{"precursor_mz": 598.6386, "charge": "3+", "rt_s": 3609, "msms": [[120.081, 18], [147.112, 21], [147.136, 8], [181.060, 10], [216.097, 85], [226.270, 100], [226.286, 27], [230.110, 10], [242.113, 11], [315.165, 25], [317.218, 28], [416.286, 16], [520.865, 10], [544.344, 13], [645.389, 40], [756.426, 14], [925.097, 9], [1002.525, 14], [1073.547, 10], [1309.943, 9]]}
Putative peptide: SQVFSTAADNQTQVGIK
Conf.: 99%
Error: -0.9 ppm
Matched intensity: 60%
Backbone bonds with an ion: 9 of 16
From protein: Uncharacterized protein (CHLRE_09g393200v5, A0A2K3DDD4)
Position in protein: 455-471
Taxon: Chlamydomonas reinhardtii
Residues the ladder does not order: S1-Q2, F4-A7, D9-Q11, G15-I16
Identified fragments: 120.081 -> imm. F, 147.112 -> y1, 216.097 -> b2, 315.165 -> b3, 317.218 -> y3, 416.286 -> y4, 544.344 -> y5, 645.389 -> y6, 756.426 -> y7-NH3, 1002.525 -> y9, 1073.547 -> y10

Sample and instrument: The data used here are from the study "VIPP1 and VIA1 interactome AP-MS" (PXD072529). Species listed for the study: Synechocystis sp. PCC 6803 and Chlamydomonas reinhardtii. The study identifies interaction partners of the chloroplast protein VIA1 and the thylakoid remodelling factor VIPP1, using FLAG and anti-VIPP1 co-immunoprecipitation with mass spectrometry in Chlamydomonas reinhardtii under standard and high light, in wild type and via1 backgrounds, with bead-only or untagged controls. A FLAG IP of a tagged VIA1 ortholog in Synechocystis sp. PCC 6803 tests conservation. Sample details: extract: co-immunoprecipitation eluate, in-gel trypsin digest. Digestion enzyme: trypsin. Fragmented using HCD.